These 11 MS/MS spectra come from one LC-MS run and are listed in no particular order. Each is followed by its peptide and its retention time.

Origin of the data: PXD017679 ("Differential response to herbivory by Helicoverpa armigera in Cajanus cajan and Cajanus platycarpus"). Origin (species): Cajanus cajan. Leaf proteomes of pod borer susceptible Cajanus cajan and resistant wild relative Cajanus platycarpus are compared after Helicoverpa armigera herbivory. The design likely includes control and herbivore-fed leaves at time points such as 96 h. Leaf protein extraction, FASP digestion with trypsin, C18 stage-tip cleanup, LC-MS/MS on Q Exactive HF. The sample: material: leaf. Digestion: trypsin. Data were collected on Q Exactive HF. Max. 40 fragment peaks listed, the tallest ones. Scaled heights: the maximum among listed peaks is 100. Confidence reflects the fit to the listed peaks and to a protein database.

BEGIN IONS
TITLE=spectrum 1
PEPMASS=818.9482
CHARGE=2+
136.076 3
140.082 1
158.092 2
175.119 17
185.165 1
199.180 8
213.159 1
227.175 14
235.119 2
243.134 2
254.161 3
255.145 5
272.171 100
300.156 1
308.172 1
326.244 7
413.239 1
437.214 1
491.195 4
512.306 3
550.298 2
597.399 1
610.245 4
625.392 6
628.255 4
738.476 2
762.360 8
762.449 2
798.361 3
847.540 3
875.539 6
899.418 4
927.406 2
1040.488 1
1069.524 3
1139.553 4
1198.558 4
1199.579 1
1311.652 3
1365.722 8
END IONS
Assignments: 175.119 [y1]; 272.171 [y2]; 762.360 [y6]; 899.418 [y7]; 1069.524 [y9]; 1198.558 [y10]; 1311.652 [y11]; 227.175 [b2]; 326.244 [b3]; 625.392 [b6]; 738.476 [b7]; 875.539 [b8]; 1365.722 [b12]; 158.092 [y1-NH3]; 254.161 [y2-H2O]; 255.145 [y2-NH3]; 199.180 [a2]; 597.399 [a6]; 847.540 [a8]; 185.165 [LV-CO internal]; 213.159 [LV internal]; 235.119 [HP internal]; 243.134 [IE internal]; 300.156 [IEG internal]; 308.172 [GLH internal]; 413.239 [IEGL internal]; 437.214 [EGLH internal]; 491.195 [PMFD internal]
Assignment: ILVIEGLHPMFDPR, 0.99
tR = 92.8 min

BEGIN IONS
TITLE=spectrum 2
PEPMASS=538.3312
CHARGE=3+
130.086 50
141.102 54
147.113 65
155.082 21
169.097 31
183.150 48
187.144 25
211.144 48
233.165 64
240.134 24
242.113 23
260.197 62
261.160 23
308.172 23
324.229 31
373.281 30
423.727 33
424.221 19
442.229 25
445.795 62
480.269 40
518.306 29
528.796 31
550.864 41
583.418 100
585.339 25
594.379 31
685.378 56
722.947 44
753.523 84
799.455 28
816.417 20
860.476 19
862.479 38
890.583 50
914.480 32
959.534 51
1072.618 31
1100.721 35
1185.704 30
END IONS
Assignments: 147.113 [y1]; 260.197 [y2]; 373.281 [y3]; 187.144 [y3 2+]; 583.418 [y5]; 753.523 [y7]; 890.583 [y8]; 445.795 [y8 2+]; 1100.721 [y10]; 550.864 [y10 2+]; 594.379 [y11 2+]; 722.947 [y14 2+]; 169.097 [b2]; 130.086 [y1-NH3]; 141.102 [a2]; 155.082 [PG internal]; 183.150 [PL-CO internal]; 211.144 [PL internal]; 242.113 [PGS internal]; 308.172 [LHG internal]; 324.229 [IPI internal]; 442.229 [PGSLS internal]; 518.306 [PLHGI internal]
Assignment: APGSLSPLHGIPILLK, 0.99
tR = 93.2 min

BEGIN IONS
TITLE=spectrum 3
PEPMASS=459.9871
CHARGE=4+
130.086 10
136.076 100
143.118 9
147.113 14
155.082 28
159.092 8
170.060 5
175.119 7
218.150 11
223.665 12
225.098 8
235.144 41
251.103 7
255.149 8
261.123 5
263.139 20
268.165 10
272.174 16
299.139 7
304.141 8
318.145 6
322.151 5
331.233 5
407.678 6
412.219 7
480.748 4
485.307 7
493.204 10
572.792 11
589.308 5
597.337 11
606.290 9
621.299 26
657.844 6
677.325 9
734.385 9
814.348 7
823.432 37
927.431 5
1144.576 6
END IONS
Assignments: 147.113 [y1]; 218.150 [y2]; 331.233 [y3]; 597.337 [y5]; 823.432 [y7]; 412.219 [y7 2+]; 480.748 [y8 2+]; 1144.576 [y10]; 572.792 [y10 2+]; 657.844 [y12 2+]; 263.139 [b2]; 130.086 [y1-NH3]; 235.144 [a2]; 155.082 [PG internal]; 225.098 [SH internal]; 261.123 [YP internal]; 268.165 [PGL internal]; 304.141 [PSH-H2O internal]; 318.145 [YPG internal]; 322.151 [PSH internal]; 493.204 [PEHE internal]; 589.308 [PGLPSH internal]; 606.290 [PEHEL internal]; 677.325 [PEHELA internal]; 136.076 [imm(Y)]
Assignment: VYYPGLPSHPEHELAK, 0.99
tR = 53.4 min

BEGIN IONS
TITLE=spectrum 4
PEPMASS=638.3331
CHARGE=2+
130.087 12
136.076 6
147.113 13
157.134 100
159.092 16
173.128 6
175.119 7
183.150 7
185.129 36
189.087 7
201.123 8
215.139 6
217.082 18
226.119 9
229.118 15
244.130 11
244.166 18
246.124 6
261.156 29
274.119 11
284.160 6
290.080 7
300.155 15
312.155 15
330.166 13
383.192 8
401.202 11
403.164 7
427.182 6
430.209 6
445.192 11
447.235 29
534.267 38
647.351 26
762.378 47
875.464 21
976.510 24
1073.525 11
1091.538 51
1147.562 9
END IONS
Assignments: 147.113 [y1]; 261.156 [y2]; 447.235 [y3]; 534.267 [y4]; 647.351 [y5]; 762.378 [y6]; 875.464 [y7]; 976.510 [y8]; 1091.538 [y9]; 185.129 [b2]; 300.155 [b3]; 401.202 [b4]; 130.087 [y1-NH3]; 244.130 [y2-NH3]; 430.209 [y3-NH3]; 1073.525 [y9-H2O]; 383.192 [b4-H2O]; 157.134 [a2]; 173.128 [LS-CO internal]; 189.087 [DT-CO internal]; 201.123 [LS internal]; 215.139 [TL internal]; 217.082 [DT internal]; 229.118 [LD internal]; 246.124 [SW-CO internal]; 274.119 [SW internal]; 312.155 [LDT-H2O internal]; 330.166 [LDT internal]; 445.192 [DTLD internal]; 159.092 [imm(W)]
Assignment: ALDTLDLSWNK, 0.99
tR = 79.9 min

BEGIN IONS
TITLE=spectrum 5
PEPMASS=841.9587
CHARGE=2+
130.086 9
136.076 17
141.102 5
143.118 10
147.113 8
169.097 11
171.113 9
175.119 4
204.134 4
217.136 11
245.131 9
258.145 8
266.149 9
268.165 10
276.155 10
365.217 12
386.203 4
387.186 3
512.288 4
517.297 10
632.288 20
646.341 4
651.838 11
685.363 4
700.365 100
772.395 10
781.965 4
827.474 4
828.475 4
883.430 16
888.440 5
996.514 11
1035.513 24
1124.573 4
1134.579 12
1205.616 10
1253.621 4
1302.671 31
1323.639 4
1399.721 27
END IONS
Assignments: 147.113 [y1]; 276.155 [y2]; 517.297 [y4]; 646.341 [y5]; 888.440 [y7]; 1035.513 [y8]; 1134.579 [y9]; 1205.616 [y10]; 1302.671 [y11]; 651.838 [y11 2+]; 1399.721 [y12]; 700.365 [y12 2+]; 171.113 [b2]; 130.086 [y1-NH3]; 258.145 [y2-H2O]; 386.203 [y3-H2O]; 387.186 [y3-NH3]; 143.118 [a2]; 141.102 [PA-CO internal]; 169.097 [PA internal]; 266.149 [PPA internal]; 268.165 [PAV internal]; 365.217 [PPAV internal]; 512.288 [PPAVF internal]
Assignment: GLLPPAVFNQELQEK, 0.99
tR = 90.0 min

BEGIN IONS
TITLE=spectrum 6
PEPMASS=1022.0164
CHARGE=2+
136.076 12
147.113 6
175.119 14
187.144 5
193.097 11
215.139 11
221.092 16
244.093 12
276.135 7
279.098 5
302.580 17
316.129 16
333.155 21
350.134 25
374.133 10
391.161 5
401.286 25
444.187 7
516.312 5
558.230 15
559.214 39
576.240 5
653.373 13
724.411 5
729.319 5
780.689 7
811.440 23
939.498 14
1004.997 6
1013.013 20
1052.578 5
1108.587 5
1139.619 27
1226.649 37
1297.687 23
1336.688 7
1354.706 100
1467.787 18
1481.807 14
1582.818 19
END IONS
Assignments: 175.119 [y1]; 401.286 [y3]; 516.312 [y4]; 653.373 [y5]; 724.411 [y6]; 811.440 [y7]; 939.498 [y8]; 1052.578 [y9]; 1139.619 [y10]; 1226.649 [y11]; 1297.687 [y12]; 1354.706 [y13]; 1467.787 [y14]; 1582.818 [y15]; 333.155 [b3]; 576.240 [b5]; 1336.688 [y13-H2O]; 316.129 [b3-NH3]; 444.187 [b4-NH3]; 558.230 [b5-H2O]; 559.214 [b5-NH3]; 729.319 [b7-NH3]; 1013.013 [prec-H2O 2+]; 244.093 [QD internal]; 276.135 [FQ internal]; 391.161 [FQD internal]
Assignment: QGFQDIGASSLQSAHDLLR, 0.99
tR = 81.8 min

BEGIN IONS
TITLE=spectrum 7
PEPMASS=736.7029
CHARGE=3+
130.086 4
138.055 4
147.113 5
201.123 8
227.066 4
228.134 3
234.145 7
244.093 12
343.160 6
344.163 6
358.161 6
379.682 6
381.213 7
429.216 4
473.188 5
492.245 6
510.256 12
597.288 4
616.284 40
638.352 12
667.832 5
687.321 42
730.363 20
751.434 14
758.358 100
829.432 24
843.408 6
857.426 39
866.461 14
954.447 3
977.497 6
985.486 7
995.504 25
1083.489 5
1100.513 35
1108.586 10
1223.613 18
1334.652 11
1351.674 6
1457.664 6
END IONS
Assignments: 147.113 [y1]; 234.145 [y2]; 381.213 [y3]; 510.256 [y4]; 638.352 [y5]; 751.434 [y6]; 866.461 [y7]; 995.504 [y8]; 1108.586 [y9]; 1223.613 [y10]; 1351.674 [y11]; 616.284 [b5]; 687.321 [b6]; 344.163 [b6 2+]; 758.358 [b7]; 379.682 [b7 2+]; 857.426 [b8]; 429.216 [b8 2+]; 985.486 [b9]; 1100.513 [b10]; 1457.664 [b13]; 130.086 [y1-NH3]; 492.245 [y4-H2O]; 977.497 [y8-H2O]; 1334.652 [y11-NH3]; 667.832 [y11-NH3 2+]; 1083.489 [b10-NH3]; 730.363 [a7]; 829.432 [a8]; 228.134 [VQ internal]; 244.093 [QD internal]; 343.160 [VQD internal]; 358.161 [DIE internal]; 473.188 [DIED internal]
Assignment: RASWDAAVQDIEDLKEFSK, 0.99
tR = 89.0 min

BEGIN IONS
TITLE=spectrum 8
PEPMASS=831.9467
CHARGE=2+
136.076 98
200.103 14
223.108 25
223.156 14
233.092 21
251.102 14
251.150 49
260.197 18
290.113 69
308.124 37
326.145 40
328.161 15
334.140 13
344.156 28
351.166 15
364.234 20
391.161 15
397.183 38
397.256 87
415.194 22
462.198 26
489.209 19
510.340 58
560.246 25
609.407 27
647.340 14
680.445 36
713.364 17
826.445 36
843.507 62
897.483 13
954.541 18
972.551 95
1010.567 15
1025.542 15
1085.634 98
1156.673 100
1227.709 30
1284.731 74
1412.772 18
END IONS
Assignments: 260.197 [y2]; 397.256 [y3]; 510.340 [y4]; 609.407 [y5]; 680.445 [y6]; 843.507 [y7]; 972.551 [y8]; 1085.634 [y9]; 1156.673 [y10]; 1227.709 [y11]; 1284.731 [y12]; 251.102 [b2]; 308.124 [b3]; 954.541 [y8-H2O]; 233.092 [b2-H2O]; 290.113 [b3-H2O]; 489.209 [b6-H2O]; 560.246 [b7-H2O]; 223.108 [a2]; 200.103 [AGA internal]; 223.156 [LH-CO internal]; 251.150 [LH internal]; 364.234 [LHL internal]; 136.076 [imm(Y)]
Assignment: YSGAGAAIEYAVLHLK, 0.99
tR = 94.5 min

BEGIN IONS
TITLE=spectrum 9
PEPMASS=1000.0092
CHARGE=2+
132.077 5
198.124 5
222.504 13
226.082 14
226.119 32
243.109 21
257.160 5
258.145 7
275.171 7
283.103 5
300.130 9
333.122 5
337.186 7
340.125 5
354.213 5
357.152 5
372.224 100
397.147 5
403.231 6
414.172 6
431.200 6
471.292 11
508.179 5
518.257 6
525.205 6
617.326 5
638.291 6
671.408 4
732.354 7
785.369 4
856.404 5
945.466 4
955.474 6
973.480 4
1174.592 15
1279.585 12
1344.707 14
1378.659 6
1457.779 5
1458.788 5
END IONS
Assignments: 275.171 [y2]; 372.224 [y3]; 471.292 [y4]; 671.408 [y6]; 1174.592 [y11]; 1344.707 [y13]; 1457.779 [y14]; 243.109 [b2]; 357.152 [b3]; 414.172 [b4]; 257.160 [y2-H2O]; 258.145 [y2-NH3]; 354.213 [y3-H2O]; 226.082 [b2-NH3]; 340.125 [b3-NH3]; 397.147 [b4-NH3]; 525.205 [b5-NH3]; 638.291 [b6-NH3]; 198.124 [PQ-CO internal]; 226.119 [PQ internal]; 300.130 [QNG internal]; 1458.788 [y14 isotope]
Assignment: NQNGQLGLGTTEDSLVPQK, 0.99
Probable second peptide in the scan: AFSNMAVGYNNVDVDAANK, 2+, precursor 1000.46. Ions: 403.231 [y4]; 518.257 [y5]; 617.326 [y6]; 732.354 [y7]; 945.466 [y9]; 1279.585 [y12]; 1378.659 [y13]
tR = 66.6 min

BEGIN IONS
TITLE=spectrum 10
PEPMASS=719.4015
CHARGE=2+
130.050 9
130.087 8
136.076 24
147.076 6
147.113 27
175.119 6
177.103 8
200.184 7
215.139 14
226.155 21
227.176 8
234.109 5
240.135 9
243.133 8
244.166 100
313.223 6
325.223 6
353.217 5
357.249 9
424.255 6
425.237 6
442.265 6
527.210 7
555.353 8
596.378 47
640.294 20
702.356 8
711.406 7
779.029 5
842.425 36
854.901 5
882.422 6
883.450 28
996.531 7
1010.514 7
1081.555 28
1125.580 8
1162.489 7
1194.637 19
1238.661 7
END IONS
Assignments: 147.113 [y1]; 244.166 [y2]; 357.249 [y3]; 596.378 [y6]; 711.406 [y7]; 883.450 [y9]; 996.531 [y10]; 1125.580 [y11]; 1238.661 [y12]; 313.223 [b3]; 442.265 [b4]; 555.353 [b5]; 842.425 [b8]; 1010.514 [b10]; 1081.555 [b11]; 1194.637 [b12]; 130.087 [y1-NH3]; 226.155 [y2-H2O]; 424.255 [b4-H2O]; 425.237 [b4-NH3]; 215.139 [LE-CO internal]; 240.135 [PAA internal]; 243.133 [LE internal]; 353.217 [PAAL internal]
Assignment: KALEIGDDPAALPK, 0.99
tR = 58.0 min

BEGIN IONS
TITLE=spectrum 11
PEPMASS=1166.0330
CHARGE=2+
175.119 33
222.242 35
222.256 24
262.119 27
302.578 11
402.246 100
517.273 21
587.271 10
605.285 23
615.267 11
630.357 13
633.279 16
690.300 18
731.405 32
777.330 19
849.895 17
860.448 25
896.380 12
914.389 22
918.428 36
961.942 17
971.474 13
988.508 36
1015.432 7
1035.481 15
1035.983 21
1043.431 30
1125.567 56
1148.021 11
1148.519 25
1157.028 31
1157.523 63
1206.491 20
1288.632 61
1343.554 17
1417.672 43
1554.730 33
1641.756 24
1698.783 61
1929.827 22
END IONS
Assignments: 175.119 [y1]; 402.246 [y3]; 517.273 [y4]; 630.357 [y5]; 731.405 [y6]; 860.448 [y7]; 988.508 [y8]; 1125.567 [y9]; 1288.632 [y10]; 1417.672 [y11]; 1554.730 [y12]; 1641.756 [y13]; 1698.783 [y14]; 849.895 [y14 2+]; 918.428 [y15 2+]; 961.942 [y16 2+]; 1035.481 [y17 2+]; 262.119 [b2]; 633.279 [b5]; 690.300 [b6]; 777.330 [b7]; 914.389 [b8]; 1043.431 [b9]; 1206.491 [b10]; 1343.554 [b11]; 1929.827 [b16]; 971.474 [y8-NH3]; 615.267 [b5-H2O]; 896.380 [b8-H2O]; 605.285 [a5]; 1015.432 [a9]; 1157.028 [prec-H2O 2+]; 1157.523 [prec-NH3 2+]; 1035.983 [y17 2+ isotope]
Assignment: FNFSHGSHEYHQETLDNLR, 0.99
tR = 51.2 min